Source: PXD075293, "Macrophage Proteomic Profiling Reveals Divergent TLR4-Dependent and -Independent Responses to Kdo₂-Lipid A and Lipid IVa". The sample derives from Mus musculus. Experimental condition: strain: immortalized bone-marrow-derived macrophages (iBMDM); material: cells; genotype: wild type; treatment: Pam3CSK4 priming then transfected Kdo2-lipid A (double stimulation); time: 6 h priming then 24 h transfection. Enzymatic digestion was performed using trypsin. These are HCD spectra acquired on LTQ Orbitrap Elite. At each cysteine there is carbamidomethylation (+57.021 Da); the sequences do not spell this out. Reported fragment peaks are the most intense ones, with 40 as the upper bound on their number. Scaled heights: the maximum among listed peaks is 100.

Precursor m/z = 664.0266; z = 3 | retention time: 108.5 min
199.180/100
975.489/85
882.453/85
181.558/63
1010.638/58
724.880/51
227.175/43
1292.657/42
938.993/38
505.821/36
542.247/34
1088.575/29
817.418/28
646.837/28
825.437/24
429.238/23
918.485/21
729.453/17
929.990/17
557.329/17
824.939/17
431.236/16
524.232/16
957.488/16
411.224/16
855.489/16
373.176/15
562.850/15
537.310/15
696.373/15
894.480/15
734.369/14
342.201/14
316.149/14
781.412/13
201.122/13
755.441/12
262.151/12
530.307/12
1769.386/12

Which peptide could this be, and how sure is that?
ILDSLGVGFLGTGTEVFHK
Certainty: 0.99

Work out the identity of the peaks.
a2 (199.180); SL internal (201.122); b2 (227.175); LDS internal (316.149); b3 (342.201); b4-H2O (411.224); b4 (429.238); y3 (431.236); y4 (530.307); y12²⁺ (646.837); y13²⁺ (696.373); y14²⁺ (724.880); b8 (755.441); y15²⁺ (781.412); y7 (817.418); y16²⁺ (824.939); y16²⁺ iso1 (825.437); y17²⁺ (882.453); y18-H2O²⁺ (929.990); y18²⁺ (938.993); y9-H2O (957.488); y9 (975.489); y10 (1088.575); y12 (1292.657)

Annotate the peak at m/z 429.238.
The annotation at m/z 429.238 is b4, which stands for the first 4 residues (ILDS), charge 1+.

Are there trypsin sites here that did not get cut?
There are none.